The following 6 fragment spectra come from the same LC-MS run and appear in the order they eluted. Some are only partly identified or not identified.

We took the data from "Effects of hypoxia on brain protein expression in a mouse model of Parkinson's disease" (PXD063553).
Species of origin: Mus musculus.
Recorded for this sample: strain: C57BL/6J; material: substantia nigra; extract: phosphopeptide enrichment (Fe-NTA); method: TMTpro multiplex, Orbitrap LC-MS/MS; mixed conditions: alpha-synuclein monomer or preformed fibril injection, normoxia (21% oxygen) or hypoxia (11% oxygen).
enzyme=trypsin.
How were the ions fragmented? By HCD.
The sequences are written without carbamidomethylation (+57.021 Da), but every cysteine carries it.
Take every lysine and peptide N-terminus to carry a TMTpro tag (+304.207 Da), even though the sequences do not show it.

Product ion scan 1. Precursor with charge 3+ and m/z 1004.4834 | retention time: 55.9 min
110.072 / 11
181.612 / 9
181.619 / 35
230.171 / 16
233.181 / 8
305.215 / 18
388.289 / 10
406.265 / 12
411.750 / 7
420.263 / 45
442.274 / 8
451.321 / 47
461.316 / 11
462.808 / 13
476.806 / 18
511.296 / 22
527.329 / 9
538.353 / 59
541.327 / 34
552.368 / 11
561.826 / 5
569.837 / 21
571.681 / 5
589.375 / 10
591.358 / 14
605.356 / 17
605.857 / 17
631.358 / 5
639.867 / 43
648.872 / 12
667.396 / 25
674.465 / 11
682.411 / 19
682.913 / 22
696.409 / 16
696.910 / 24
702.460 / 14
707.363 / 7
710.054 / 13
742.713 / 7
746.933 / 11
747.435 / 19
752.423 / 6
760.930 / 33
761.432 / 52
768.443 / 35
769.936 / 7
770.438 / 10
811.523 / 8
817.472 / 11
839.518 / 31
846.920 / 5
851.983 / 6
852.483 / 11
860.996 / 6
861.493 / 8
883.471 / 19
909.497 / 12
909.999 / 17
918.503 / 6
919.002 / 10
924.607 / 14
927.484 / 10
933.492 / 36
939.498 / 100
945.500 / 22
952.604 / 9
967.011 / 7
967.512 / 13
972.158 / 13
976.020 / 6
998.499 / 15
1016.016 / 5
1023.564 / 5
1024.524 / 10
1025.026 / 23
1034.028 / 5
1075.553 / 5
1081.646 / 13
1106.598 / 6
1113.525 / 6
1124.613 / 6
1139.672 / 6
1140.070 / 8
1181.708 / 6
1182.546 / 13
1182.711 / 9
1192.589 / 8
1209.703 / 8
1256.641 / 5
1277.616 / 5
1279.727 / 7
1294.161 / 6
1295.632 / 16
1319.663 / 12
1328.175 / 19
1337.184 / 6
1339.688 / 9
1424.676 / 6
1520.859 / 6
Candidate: RQLHIEGAS[Phospho]LELS[Phospho]DDDTESK
Reliability: almost certain, 99%
Alternative assignments: n/a
Fragment assignments:
- H immonium, 110.072
- whole tag, 305.215
- b4-NH3++, 411.750
- b4++, 420.263
- y1, 451.321
- b1, 461.316
- b5++, 476.806
- y2, 538.353
- b6++, 541.327
- b7++, 569.837
- b2, 589.375
- b8++, 605.356
- b8++ isotope, 605.857
- b9-H3PO4++, 639.867
- y3, 667.396
- a3, 674.465
- b10-H3PO4++, 696.409
- b10-H3PO4++ isotope, 696.910
- b3, 702.460
- b11-H3PO4++, 760.930
- b11-H3PO4++ isotope, 761.432
- y4, 768.443
- a4, 811.523
- b12-H3PO4++, 817.472
- b4, 839.518
- y5, 883.471
- a5, 924.607
- b5, 952.604
- y6, 998.499
- b6, 1081.646
- y7, 1113.525
- a8, 1181.708
- y8-H3PO4, 1182.546
- a8 isotope, 1182.711
- b8, 1209.703
- y9-H3PO4, 1295.632
- y10-H3PO4, 1424.676
- b11-H3PO4, 1520.859

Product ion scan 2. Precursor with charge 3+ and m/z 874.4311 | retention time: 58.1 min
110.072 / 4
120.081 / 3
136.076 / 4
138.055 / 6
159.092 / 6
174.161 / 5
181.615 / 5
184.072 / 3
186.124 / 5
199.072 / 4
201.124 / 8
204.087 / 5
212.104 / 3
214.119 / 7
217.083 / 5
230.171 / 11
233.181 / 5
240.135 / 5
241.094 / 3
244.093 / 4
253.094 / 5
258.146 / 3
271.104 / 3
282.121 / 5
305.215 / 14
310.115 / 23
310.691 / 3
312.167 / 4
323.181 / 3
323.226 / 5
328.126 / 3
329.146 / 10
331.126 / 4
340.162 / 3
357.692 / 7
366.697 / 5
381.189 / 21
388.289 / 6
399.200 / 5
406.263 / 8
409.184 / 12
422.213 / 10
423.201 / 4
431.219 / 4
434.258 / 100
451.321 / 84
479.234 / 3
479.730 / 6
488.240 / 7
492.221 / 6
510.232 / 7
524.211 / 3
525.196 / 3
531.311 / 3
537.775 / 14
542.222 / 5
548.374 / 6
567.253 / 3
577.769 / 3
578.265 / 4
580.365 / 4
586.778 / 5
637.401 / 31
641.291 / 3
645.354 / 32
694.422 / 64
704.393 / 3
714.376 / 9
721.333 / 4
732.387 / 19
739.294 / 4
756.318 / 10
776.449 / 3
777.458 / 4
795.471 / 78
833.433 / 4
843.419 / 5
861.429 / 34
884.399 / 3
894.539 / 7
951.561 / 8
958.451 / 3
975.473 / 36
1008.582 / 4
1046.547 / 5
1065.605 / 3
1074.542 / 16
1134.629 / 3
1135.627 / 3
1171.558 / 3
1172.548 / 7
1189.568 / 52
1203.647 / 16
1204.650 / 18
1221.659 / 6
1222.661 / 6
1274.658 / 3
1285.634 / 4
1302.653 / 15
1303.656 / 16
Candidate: EPNSENVDISS[Phospho]GGGVTGWK
Reliability: about even, 60%
Alternative assignments: EPNSENVDIS[Phospho]SGGGVTGWK - about even, 40%
Same sequence; the site is what is uncertain.
Fragment assignments, taking the likeliest candidate:
- W immonium, 159.092
- internal-NV-CO, 186.124
- internal-SE-H2O, 199.072
- internal-IS, 201.124
- internal-PN, 212.104
- internal-NV, 214.119
- internal-SE, 217.083
- internal-GVT-H2O, 240.135
- internal-EN, 244.093
- internal-GVT, 258.146
- whole tag, 305.215
- y2-NH3++, 310.691
- internal-NVD, 329.146
- internal-NSE, 331.126
- a1, 406.263
- b1, 434.258
- y1, 451.321
- b2, 531.311
- internal-PNSEN, 542.222
- y2, 637.401
- internal-PNSENV, 641.291
- b3, 645.354
- y3, 694.422
- a4, 704.393
- b4-H2O, 714.376
- b4, 732.387
- y4-H2O, 777.458
- y4, 795.471
- a5, 833.433
- b5-H2O, 843.419
- b5, 861.429
- y5, 894.539
- y6, 951.561
- b6-NH3, 958.451
- b6, 975.473
- y7, 1008.582
- a7, 1046.547
- y8, 1065.605
- b7, 1074.542
- y9-H3PO4, 1134.629
- y9-H3PO4 isotope, 1135.627
- b8-H2O, 1171.558
- b8-NH3, 1172.548
- b8, 1189.568
- y10-H3PO4, 1221.659
- y10-H3PO4 isotope, 1222.661
- a9, 1274.658
- b9-NH3, 1285.634
- b9, 1302.653
- b9 isotope, 1303.656

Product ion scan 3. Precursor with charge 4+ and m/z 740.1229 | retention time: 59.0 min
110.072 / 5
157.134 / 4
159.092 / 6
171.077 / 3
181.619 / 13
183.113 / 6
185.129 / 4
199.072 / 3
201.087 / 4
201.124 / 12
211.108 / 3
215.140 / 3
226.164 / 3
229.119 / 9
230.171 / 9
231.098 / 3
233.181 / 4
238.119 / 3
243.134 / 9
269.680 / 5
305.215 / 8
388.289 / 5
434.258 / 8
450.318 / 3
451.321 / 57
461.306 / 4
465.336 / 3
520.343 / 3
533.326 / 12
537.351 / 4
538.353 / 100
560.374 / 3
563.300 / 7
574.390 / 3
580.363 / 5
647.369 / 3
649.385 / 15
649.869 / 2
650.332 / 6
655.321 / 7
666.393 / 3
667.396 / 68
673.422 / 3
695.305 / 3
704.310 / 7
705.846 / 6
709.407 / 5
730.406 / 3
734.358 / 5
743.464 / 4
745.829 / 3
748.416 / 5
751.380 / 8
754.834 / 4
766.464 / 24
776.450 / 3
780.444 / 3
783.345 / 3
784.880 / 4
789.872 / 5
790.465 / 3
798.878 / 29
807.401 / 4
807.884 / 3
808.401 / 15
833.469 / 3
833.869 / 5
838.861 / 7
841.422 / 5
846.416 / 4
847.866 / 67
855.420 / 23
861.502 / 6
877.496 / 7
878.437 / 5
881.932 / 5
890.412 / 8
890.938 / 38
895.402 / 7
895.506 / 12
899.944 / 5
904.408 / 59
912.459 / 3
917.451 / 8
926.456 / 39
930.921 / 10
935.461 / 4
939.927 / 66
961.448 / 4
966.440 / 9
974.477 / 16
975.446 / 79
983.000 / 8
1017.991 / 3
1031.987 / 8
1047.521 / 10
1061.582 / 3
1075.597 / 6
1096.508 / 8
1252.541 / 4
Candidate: EESTGPS[Phospho]PTHTGELAAIEVESK
Reliability: highly likely, 95%
Alternative assignments: n/a
Fragment assignments:
- H immonium, 110.072
- internal-LA-CO, 157.134
- internal-LA, 185.129
- internal-EV-CO, 201.124
- internal-EV-H2O, 211.108
- internal-EL-CO, 215.140
- y1++, 226.164
- internal-EV, 229.119
- internal-EL, 243.134
- y2++, 269.680
- whole tag, 305.215
- b1, 434.258
- y1, 451.321
- y2-H2O, 520.343
- y2, 538.353
- b2, 563.300
- y3-H2O, 649.385
- b3, 650.332
- b10-H3PO4++, 655.321
- y3, 667.396
- b10-H2O++, 695.305
- b10++, 704.310
- b11-H3PO4++, 705.846
- b12-H3PO4++, 734.358
- b11-H2O++, 745.829
- b4, 751.380
- b11++, 754.834
- y4, 766.464
- b12++, 783.345
- b13-H3PO4++, 798.878
- b5, 808.401
- b13-H2O++, 838.861
- b13++, 847.866
- b14-H3PO4++, 855.420
- y5-H2O, 877.496
- b15-H3PO4++, 890.938
- b14-H2O++, 895.402
- y5, 895.506
- b14++, 904.408
- b16-H3PO4++, 926.456
- b15-H2O++, 930.921
- b15++, 939.927
- b16-H2O++, 966.440
- b7-H3PO4, 974.477
- b16++, 975.446
- b17-H3PO4++, 983.000
- b17++, 1031.987
- b18-H3PO4++, 1047.521
- b18++, 1096.508
- b9-H2O, 1252.541

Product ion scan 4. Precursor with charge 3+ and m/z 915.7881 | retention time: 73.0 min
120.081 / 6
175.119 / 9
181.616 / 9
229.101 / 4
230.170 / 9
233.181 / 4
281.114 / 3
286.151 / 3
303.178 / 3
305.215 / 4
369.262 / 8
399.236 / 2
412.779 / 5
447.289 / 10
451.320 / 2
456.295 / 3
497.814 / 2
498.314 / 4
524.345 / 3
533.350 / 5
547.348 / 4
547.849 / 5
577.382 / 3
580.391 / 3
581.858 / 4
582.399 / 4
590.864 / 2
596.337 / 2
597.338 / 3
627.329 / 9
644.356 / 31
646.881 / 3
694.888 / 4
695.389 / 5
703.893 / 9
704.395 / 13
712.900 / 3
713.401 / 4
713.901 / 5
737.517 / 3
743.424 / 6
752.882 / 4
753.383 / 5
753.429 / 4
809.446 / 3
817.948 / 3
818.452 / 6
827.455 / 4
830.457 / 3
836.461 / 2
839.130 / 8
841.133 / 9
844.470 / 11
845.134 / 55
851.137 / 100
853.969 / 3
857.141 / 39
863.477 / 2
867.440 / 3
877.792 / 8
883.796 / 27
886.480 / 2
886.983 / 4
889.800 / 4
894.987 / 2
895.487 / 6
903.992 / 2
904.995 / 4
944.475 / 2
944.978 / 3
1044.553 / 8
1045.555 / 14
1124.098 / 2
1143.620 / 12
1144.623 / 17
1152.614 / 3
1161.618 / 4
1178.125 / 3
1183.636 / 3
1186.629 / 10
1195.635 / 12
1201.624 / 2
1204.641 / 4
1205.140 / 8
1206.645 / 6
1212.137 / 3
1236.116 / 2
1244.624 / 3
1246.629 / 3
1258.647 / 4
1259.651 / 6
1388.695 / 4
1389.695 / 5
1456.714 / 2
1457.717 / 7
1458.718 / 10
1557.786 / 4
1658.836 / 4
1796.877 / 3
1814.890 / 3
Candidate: KSS[Phospho]TVS[Phospho]EDVEATVPMLQR
Reliability: more likely than not, 80%
Alternative assignments: KSST[Phospho]VS[Phospho]EDVEATVPMLQR - less likely, 10%; KS[Phospho]STVS[Phospho]EDVEATVPMLQR - less likely, 10%
Same sequence; the site is what is uncertain.
Fragment assignments, taking the likeliest candidate:
- y1, 175.119
- y2-NH3, 286.151
- y2, 303.178
- whole tag, 305.215
- b1++, 369.262
- y3-NH3, 399.236
- b2++, 412.779
- b3-H3PO4++, 447.289
- b4-H3PO4++, 497.814
- b5-H3PO4++, 547.348
- b5-H3PO4++ isotope, 547.849
- b5++, 596.337
- y5-NH3, 627.329
- y5, 644.356
- b1, 737.517
- y6, 743.424
- b8-H3PO4++, 752.882
- b8-H3PO4++ isotope, 753.383
- y7, 844.470
- y9, 1044.553
- y10, 1143.620
- y11, 1258.647
- y11 isotope, 1259.651
- y13-H3PO4, 1456.714

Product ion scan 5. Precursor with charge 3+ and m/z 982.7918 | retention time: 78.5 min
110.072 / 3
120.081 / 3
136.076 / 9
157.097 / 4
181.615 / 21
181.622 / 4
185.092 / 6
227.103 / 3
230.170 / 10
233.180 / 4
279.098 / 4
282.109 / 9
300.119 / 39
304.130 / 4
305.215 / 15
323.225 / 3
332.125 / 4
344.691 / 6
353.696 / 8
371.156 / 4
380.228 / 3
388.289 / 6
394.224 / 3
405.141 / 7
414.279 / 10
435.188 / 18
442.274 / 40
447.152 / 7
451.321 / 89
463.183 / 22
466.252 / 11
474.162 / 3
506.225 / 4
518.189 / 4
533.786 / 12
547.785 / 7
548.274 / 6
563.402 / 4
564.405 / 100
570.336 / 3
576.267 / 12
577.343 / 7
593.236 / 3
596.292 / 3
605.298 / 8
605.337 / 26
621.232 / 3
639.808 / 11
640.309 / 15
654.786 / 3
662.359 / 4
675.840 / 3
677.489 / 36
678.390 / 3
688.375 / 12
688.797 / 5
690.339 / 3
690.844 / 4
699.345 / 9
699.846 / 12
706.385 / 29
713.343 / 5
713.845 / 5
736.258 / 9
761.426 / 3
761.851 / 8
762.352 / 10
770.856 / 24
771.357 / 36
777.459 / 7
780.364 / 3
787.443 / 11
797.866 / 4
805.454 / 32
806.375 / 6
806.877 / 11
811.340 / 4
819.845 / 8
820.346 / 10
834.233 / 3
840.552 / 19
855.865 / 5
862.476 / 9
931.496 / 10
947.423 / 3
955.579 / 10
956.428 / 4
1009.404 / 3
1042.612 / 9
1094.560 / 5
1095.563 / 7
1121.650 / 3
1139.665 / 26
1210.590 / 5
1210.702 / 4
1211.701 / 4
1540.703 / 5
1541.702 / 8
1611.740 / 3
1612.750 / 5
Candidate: HYTVGS[Phospho]YDS[Phospho]FDAPSDYIIK
Reliability: almost certain, 99%
Alternative assignments: n/a
Fragment assignments:
- H immonium, 110.072
- F immonium, 120.081
- Y immonium, 136.076
- internal-VG, 157.097
- internal-PS, 185.092
- internal-YD, 279.098
- internal-PSD-H2O, 282.109
- internal-PSD, 300.119
- whole tag, 305.215
- b3-H2O++, 344.691
- b3++, 353.696
- internal-DAPS, 371.156
- b4-H2O++, 394.224
- a1, 414.279
- b1, 442.274
- y1, 451.321
- internal-PSDY, 463.183
- b6-H3PO4++, 466.252
- b7-H3PO4++, 547.785
- y2, 564.405
- y7++, 570.336
- internal-PSDYI, 576.267
- a2, 577.343
- b8-H3PO4++, 605.298
- b2, 605.337
- y3, 677.489
- a3, 678.390
- b3-H2O, 688.375
- b9-H3PO4++, 688.797
- b3, 706.385
- a4, 777.459
- b4-H2O, 787.443
- b4, 805.454
- b11-H3PO4++, 819.845
- b11-H3PO4++ isotope, 820.346
- y4, 840.552
- b5, 862.476
- b6-H3PO4, 931.496
- y5, 955.579
- y6, 1042.612
- b7-H3PO4, 1094.560
- b7-H3PO4 isotope, 1095.563
- y7-H2O, 1121.650
- y7, 1139.665
- y8, 1210.702
- y8 isotope, 1211.701

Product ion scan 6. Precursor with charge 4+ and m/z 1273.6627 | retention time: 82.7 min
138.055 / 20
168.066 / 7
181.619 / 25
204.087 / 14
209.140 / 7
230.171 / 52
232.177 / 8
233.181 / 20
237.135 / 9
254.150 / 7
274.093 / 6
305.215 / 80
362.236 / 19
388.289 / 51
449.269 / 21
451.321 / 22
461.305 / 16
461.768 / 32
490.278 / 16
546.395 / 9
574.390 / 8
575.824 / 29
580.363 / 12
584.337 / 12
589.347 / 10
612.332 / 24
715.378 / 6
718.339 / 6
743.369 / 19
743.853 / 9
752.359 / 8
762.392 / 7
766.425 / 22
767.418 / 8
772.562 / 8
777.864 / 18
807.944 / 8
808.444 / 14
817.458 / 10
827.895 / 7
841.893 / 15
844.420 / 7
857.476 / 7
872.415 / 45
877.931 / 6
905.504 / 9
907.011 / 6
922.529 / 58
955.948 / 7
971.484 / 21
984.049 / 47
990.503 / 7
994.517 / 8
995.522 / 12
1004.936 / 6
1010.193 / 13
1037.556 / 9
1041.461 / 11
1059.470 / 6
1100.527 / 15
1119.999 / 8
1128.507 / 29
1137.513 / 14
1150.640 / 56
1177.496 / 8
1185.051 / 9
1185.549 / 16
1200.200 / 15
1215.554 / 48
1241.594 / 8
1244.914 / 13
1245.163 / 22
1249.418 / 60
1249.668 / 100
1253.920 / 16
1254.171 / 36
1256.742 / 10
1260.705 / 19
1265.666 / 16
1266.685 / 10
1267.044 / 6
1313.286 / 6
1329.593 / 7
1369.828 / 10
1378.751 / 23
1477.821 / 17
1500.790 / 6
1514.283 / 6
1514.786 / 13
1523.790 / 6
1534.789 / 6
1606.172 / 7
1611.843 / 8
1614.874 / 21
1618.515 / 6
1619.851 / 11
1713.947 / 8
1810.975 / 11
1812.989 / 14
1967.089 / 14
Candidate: GSYMEVEDNRS[Phospho]QVETEDLILKPGVVHVIDIDRGEEK
Reliability: almost certain, 99%
Alternative assignments: n/a
Fragment assignments:
- internal-VH-CO, 209.140
- internal-VH, 237.135
- internal-PGV, 254.150
- whole tag, 305.215
- b1, 362.236
- b2, 449.269
- y1, 451.321
- y5++, 461.768
- internal-PGVVH, 490.278
- internal-LK, 546.395
- y7++, 575.824
- y2, 580.363
- a3, 584.337
- internal-PGVVHV, 589.347
- b3, 612.332
- a4, 715.378
- b4, 743.369
- y4, 766.425
- internal-LILK, 772.562
- b11-H3PO4++, 777.864
- y11++, 807.944
- y11++ isotope, 808.444
- b12-H3PO4++, 841.893
- a5, 844.420
- y12++, 857.476
- b5, 872.415
- y5-NH3, 905.504
- y13++, 907.011
- y5, 922.529
- b14-H3PO4++, 955.948
- b6, 971.484
- y15++, 984.049
- b14++, 1004.936
- y6, 1037.556
- b7, 1100.527
- b17-H3PO4++, 1128.507
- y7, 1150.640
- b17++, 1177.496
- b18-H3PO4++, 1185.051
- b18-H3PO4++ isotope, 1185.549
- y16++, 1200.200
- b8, 1215.554
- b19-H3PO4++, 1241.594
- y17++, 1256.742
- y8, 1265.666
- y18++, 1313.286
- b9, 1329.593
- y19++, 1369.828
- y9, 1378.751
- y10, 1477.821
- b21-H3PO4++, 1514.283
- b21-H3PO4++ isotope, 1514.786
- y11, 1614.874
- y12, 1713.947
- y15, 1967.089